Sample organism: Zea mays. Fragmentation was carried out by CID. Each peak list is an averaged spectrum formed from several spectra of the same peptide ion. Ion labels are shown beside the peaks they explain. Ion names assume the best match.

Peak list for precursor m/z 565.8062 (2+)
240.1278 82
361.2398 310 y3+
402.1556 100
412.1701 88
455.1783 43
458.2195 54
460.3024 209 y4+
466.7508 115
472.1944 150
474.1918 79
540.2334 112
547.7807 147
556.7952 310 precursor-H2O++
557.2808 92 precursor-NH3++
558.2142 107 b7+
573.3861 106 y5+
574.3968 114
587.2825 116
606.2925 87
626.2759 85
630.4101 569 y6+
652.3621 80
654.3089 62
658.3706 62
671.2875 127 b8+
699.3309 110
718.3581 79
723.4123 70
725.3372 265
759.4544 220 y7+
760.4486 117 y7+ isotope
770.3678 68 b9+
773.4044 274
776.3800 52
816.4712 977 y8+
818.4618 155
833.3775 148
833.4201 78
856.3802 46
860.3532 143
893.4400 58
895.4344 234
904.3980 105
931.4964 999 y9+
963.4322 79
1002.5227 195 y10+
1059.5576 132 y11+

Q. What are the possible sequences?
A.
1) AGADGEGLVTIK (confidence 0.99)

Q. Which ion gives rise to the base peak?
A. Ion y9+ is the peak at m/z 931.4964: the last 9 residues (DGEGLVTIK), charge 1+.